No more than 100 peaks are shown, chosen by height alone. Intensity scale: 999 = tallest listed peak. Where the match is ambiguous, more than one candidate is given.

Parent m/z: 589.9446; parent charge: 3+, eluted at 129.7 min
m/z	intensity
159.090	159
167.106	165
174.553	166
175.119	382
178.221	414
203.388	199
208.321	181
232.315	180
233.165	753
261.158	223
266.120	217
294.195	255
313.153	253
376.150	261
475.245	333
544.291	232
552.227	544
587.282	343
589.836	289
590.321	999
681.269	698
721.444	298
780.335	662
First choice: FIPGSALNGMVEMMDR [0.90]
Mods: none; Elemental formula: C75H122N20O23S3; Monoisotopic mass: 1766.8154 Da; Share of listed intensity explained: 43%; Protein: Isoleucine--tRNA ligase, mitochondrial (IARS2, Q9NSE4); Position in protein: 501-516; Taxon: Homo sapiens; Stretches of unproven order: F1-I2, P3-M10, M13-D15
Peak identities: 175.12 (y1) | 552.23 (y4) | 681.27 (y5) | 780.34 (y6) | 261.16 (b2) | 233.17 (a2) | 313.15 (internal PGSA)

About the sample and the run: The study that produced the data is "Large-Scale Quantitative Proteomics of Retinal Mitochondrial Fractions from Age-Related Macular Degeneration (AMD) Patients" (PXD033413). The sample comes from Homo sapiens. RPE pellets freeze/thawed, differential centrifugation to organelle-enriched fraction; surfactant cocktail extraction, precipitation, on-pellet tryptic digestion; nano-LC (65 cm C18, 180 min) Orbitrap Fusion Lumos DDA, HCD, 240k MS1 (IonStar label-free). Sample conditions: material: retinal pigment epithelium, organelle-enriched fraction; clinical group: no AMD (Minnesota Grading System stage 1). Peptides were generated by digestion with trypsin. Spectrometer: Orbitrap Fusion Lumos.